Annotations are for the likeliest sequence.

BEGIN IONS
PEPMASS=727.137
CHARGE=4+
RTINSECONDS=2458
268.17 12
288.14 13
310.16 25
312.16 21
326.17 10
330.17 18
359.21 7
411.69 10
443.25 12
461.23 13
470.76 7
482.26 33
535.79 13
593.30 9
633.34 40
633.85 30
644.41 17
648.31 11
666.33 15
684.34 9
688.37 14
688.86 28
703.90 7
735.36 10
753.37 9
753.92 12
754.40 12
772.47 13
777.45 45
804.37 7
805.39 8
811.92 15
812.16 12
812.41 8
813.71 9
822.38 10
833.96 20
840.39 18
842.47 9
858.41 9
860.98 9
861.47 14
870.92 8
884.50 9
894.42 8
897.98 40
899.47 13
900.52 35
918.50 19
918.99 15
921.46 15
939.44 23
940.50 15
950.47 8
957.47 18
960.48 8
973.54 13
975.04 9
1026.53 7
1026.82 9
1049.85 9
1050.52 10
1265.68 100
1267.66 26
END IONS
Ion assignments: y6 at 777.45 | y7 +Y at 940.50 | y7++ at 470.76 | y10 +PDL at 1265.68 | y10++ at 633.34 | y12++ +LQ at 753.92 | y14++ +TI at 860.98 | y15++ +D at 918.50 | y16++ +L at 975.04 | b3 +EVT at 330.17 | b4 +K[Biotin] at 684.34 | b6 +SS at 858.41 | b7 +V at 957.47 | b8++ +L at 535.79 | b9++ +D at 593.30 | y11-H2O++ at 688.37 | y11-NH3++ at 688.86 | b3-H2O at 312.16 | b4-H2O at 666.33 | b5-H2O at 753.37 | b6-H2O at 840.39 | b7-H2O at 939.44 | b13-H2O++ at 811.92 | b13-NH3++ at 812.41 | int PDL at 326.17 | int LDTI at 443.25
Matches:
#1 EVTK[Biotin]SSVLDTILQPDLYPELYKK (prob. 40%)
Measured neutral mass: 2904.519 Da

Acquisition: Derived from Myxococcus xanthus. Recorded for this sample: material: cells; treatment: biotin 100 µM and cephalexin 35 µg/ml; time: 4 h; medium: 1% CTT liquid medium; extract: streptavidin enrichment of biotinylated proteins, on-bead tryptic digest. Protein digestion was performed with trypsin. Instrument = Orbitrap Exploris 480; fragmentation = HCD.